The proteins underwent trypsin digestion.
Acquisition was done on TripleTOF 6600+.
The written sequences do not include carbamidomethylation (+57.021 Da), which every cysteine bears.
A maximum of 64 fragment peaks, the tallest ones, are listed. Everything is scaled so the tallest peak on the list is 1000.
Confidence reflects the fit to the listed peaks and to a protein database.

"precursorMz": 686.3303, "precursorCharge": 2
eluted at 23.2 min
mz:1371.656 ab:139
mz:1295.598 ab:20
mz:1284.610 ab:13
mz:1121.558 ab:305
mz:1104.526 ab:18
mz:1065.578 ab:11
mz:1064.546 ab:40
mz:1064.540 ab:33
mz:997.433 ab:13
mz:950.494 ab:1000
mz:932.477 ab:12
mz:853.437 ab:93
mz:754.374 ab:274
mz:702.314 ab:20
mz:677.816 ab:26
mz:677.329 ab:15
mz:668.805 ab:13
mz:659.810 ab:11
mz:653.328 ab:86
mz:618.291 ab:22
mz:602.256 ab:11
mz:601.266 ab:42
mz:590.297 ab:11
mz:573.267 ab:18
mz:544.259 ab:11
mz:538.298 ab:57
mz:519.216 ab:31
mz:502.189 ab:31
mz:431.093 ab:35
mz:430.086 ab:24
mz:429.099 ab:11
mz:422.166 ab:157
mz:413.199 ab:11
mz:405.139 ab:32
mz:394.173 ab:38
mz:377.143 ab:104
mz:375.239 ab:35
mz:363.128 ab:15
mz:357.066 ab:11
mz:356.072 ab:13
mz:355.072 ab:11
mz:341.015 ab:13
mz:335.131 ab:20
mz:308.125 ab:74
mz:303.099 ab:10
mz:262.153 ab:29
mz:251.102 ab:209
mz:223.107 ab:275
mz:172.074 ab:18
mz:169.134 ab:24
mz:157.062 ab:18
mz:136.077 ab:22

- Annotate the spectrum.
  262.153 y2+
375.239 y3+
538.298 y4+
653.328 y5+
754.374 y6+
853.437 y7+
950.494 y8+
1064.540 y9+
1121.558 y10+
1284.610 y11+
251.102 b2+
308.125 b3+
422.166 b4+
519.216 b5+
618.291 b6+
997.433 b9+
932.477 y8-H2O+
1104.526 y10-NH3+
405.139 b4-NH3+
502.189 b5-NH3+
601.266 b6-NH3+
702.314 b7-NH3+
223.107 a2+
394.173 a4+
590.297 a6+
677.329 prec-H2O++
677.816 prec-NH3++
1371.656 prec+
136.077 immonium Y

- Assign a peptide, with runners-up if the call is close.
  SYGNPVTDYLSR
Conf.: 99%

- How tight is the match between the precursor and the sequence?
  Against the calculated m/z of 686.3306, the error is -0.4 ppm.

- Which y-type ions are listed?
  y2, y3, y4, y5, y6, y7, y8, y9, y10 and y11.

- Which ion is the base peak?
  That peak, m/z 950.494, is y8+: the last 8 residues (PVTDYLSR), charge 1+.